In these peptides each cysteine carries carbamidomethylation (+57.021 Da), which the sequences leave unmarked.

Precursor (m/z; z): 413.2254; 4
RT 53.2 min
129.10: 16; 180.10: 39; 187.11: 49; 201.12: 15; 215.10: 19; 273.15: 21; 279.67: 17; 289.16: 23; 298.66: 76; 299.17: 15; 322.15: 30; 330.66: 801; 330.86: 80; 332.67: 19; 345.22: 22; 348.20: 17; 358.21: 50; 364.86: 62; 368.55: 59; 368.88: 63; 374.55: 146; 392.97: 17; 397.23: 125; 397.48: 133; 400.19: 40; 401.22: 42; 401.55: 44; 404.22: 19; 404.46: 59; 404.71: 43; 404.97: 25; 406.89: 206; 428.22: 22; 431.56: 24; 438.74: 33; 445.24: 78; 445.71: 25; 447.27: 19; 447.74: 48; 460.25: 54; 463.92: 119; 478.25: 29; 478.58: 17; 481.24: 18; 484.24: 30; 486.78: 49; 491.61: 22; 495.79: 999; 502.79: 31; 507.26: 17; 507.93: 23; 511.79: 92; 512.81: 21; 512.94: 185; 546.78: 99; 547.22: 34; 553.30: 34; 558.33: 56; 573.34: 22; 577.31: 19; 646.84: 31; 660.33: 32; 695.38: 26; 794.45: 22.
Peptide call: LM(ox)RQDPVVHLSPNK, near certain, 99%
Chemical formula: C71H120N22O21S
Species: Mus musculus
Matched peaks: 129.10 [y1-H2O], 201.12 [int. LS], 273.15 [b4 2+], 279.67 [y5 2+], 322.15 [b5-NH3 2+], 330.66 [b5 2+], 330.86 [y9 3+], 348.20 [y6 2+], 358.21 [y3], 364.86 [b9 3+], 397.23 [precursor-CH4SO 4+], 397.48 [precursor-CH4SO 4+ isotope], 400.19 [int. RQD], 431.56 [b11 3+], 445.24 [y4], 463.92 [y12 3+], 478.25 [b8 2+], 486.78 [y9-H2O 2+], 495.79 [y9 2+], 512.94 [y13 3+], 546.78 [b9 2+], 553.30 [y10 2+], 558.33 [y5], 646.84 [b11 2+], 695.38 [y6], 794.45 [y7]

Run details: Species of origin: Mus musculus. Experimental condition: run type: fraction series; strain: C57BL/6; material: hippocampus; extract: synaptosome fraction; treatment: DSSO cross-linking; fraction: SCX fraction 19. Protein cleavage by trypsin. Acquisition: CID on LTQ Orbitrap Elite.